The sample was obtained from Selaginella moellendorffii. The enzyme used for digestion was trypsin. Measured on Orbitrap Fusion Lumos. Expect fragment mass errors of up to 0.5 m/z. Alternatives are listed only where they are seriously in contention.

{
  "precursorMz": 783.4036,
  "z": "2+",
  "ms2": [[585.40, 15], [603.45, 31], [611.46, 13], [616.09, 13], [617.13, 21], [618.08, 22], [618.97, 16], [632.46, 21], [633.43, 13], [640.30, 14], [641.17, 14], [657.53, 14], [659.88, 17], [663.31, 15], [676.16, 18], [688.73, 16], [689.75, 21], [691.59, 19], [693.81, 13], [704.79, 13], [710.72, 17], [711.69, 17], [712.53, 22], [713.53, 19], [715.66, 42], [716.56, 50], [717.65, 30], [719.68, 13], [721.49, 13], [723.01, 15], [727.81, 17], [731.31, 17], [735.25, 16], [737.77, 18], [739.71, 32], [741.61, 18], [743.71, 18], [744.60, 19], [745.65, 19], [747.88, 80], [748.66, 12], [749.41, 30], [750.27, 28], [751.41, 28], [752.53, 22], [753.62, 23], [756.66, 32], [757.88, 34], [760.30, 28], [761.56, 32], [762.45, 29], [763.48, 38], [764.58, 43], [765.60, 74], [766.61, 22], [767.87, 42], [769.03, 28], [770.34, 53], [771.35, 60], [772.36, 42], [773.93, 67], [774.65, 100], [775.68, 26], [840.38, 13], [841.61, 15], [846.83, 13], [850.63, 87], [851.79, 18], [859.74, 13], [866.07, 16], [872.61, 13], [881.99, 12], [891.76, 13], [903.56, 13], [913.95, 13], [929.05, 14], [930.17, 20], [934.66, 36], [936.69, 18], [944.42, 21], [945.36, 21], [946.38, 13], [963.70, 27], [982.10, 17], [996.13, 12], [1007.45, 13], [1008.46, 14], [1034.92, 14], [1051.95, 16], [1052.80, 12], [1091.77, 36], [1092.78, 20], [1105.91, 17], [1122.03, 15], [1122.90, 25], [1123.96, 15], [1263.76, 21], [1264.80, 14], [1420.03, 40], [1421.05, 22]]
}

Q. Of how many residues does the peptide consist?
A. Length: 15 residues.

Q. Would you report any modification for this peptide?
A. Yes, the following: oxidation on M9.

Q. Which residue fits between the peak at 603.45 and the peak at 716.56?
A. The gap comes to 113.11. The residue that fits is leucine or isoleucine (L/I), residue mass 113.08.

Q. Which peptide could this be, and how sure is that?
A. AIFEAAIAM(ox)SNQGVK (prob. 99%)

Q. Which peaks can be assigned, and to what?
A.
632.46,y6
850.63,y8
963.70,y9
618.08,y12^2
603.45,b6
716.56,b7
934.66,b9
1263.76,b12
585.40,b6-H2O
774.65,precursor-H2O^2
717.65,b7 isotope
851.79,y8 isotope
1264.80,b12 isotope

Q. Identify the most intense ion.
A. m/z 774.65 is due to precursor-H2O^2, that is, the whole peptide after loss of water.

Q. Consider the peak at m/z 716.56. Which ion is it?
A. At m/z 716.56: b7, corresponding to the first 7 residues (AIFEAAI), charge 1+.

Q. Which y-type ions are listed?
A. y6, y8, y9 and y12.